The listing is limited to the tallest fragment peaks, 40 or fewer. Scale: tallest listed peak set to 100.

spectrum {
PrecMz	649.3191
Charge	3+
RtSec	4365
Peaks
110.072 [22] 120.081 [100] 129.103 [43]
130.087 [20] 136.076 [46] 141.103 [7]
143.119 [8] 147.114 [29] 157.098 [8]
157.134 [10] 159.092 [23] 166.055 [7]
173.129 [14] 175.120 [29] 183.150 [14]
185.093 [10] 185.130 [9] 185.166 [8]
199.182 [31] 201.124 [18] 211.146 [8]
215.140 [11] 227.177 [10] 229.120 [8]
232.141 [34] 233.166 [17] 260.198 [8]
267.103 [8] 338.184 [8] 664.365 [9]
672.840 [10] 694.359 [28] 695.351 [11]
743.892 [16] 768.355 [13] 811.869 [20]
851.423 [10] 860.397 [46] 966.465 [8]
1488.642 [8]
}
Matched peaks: [(120.081, "imm F"), (175.120, "y1"), (199.182, "a2"), (227.177, "b2"), (232.141, "y2"), (768.355, "y14(2+)"), (811.869, "y15(2+)"), (860.397, "y16(2+)")]
Peptide call: IIPSFMIQGGDFTLGDGR plus a sodium ion in place of a proton (+21.982 Da), site not determined
Confidence in the match: very low, 20%
Alternatives: IIPSFMLQGGDFTLGDGR plus a sodium ion in place of a proton (+21.982 Da), site not determined - very low, 20%
Leucine and isoleucine cannot be told apart here.

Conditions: Proteolysis was carried out with trypsin. MS2 fragmentation method: HCD.